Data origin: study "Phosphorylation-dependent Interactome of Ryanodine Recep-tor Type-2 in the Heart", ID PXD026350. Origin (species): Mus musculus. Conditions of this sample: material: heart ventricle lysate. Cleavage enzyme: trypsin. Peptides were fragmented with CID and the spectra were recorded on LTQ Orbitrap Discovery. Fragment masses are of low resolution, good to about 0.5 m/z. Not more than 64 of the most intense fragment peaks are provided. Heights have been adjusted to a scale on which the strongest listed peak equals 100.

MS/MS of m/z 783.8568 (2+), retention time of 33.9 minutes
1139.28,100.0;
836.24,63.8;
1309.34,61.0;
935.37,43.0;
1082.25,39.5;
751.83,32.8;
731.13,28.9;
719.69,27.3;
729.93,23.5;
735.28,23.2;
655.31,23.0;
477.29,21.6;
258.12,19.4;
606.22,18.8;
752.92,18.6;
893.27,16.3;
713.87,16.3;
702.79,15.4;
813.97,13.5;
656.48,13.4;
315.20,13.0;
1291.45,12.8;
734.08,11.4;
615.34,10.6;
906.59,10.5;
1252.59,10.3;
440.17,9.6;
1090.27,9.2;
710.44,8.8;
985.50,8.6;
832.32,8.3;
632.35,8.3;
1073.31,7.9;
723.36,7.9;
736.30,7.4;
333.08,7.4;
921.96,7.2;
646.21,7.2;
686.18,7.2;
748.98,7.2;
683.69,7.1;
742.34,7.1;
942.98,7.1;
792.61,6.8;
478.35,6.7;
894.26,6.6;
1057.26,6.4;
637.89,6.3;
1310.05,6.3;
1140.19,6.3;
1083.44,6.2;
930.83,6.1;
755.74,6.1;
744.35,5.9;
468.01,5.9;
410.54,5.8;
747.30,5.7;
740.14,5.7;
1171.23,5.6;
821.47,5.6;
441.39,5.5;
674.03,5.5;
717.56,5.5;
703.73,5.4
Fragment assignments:
y3	333.08
y5	477.29
y6	606.22
y7	735.28
y8	836.24
y9	935.37
y10	1082.25
y11	1139.28
y12	1252.59
y13	1309.34
y13^2+	655.31
y14^2+	719.69
b2	258.12
b3	315.20
b6	632.35
b7	731.13
b8	832.32
b10	1090.27
b13	1291.45
y5 isotope	478.35
y7 isotope	736.30
y10 isotope	1083.44
y11 isotope	1140.19
Top candidate: [+57.0215]-AEGLGM[+15.9949]VTEEGSGEK (confidence 75%) / AE[+57.0215]GLGM[+15.9949]VTEEGSGEK (confidence 5%)
The site of the modification is ambiguous.
Neutral mass: 1565.699 Da